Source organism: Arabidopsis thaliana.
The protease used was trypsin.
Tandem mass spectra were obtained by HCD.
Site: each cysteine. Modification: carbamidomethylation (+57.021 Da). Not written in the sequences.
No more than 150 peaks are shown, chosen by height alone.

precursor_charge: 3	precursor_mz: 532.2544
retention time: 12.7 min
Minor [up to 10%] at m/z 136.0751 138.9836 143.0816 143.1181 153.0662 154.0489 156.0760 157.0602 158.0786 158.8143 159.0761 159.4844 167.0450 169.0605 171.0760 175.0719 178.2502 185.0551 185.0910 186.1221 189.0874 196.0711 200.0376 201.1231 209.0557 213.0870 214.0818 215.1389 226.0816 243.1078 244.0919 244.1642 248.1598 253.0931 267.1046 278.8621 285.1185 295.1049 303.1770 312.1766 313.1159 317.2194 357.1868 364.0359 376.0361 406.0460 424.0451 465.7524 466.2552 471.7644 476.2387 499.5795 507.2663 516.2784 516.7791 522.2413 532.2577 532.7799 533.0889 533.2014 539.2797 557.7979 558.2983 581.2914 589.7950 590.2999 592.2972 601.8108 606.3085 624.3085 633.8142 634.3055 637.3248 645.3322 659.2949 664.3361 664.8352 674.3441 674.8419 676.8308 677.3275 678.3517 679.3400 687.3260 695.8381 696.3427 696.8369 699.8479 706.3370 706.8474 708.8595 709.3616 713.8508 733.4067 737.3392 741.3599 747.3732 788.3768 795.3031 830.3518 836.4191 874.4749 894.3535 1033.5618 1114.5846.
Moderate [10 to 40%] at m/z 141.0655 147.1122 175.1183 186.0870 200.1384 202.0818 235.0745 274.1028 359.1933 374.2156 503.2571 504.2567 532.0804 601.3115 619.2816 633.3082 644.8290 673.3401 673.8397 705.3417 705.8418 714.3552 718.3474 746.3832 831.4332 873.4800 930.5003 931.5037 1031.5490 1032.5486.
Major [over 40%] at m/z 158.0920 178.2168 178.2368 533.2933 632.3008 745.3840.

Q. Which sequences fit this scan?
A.
  NAGSSM(ox)TGKLEEAQR | 99%

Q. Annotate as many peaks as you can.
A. y6 = 745.3840; a2 = 158.0920; y5 = 632.3008; y8 = 930.5003; y13-CH4SO++ = 673.3401; y6 isotope = 746.3832; y9 = 1031.5490; y4 = 503.2571; b2 = 186.0870; y13++ = 705.3417; y5 isotope = 633.3082; y8 isotope = 931.5037; y13-CH4SO++ isotope = 673.8397; y3 = 374.2156; y13++ isotope = 705.8418; y1 = 175.1183; y4 isotope = 504.2567; y7 = 873.4800; y9 isotope = 1032.5486; y12-CH4SO++ = 644.8290; y12++ = 676.8308; y9++ = 516.2784; y13++ 2nd isotope = 706.3370; y10++ = 589.7950; y10-CH4SO++ = 557.7979; b3-NH3 = 226.0816; y12++ isotope = 677.3275; parent+++ = 532.2577; y9-H2O++ = 507.2663; b2-NH3 = 169.0605; y9++ isotope = 516.7791; y5 2nd isotope = 634.3055; y13-CH4SO++ 2nd isotope = 674.3441; y10-CH4SO++ isotope = 558.2983; y12-CH4SO++ isotope = 645.3322; b3 = 243.1078; y11-H2O++ = 624.3085; y10-CH4SO = 1114.5846; y8++ = 465.7524; b4-NH3 = 313.1159; y10++ isotope = 590.2999; y2 = 303.1770; y8++ isotope = 466.2552; y13-CH4SO++ 3rd isotope = 674.8419; y3-NH3 = 357.1868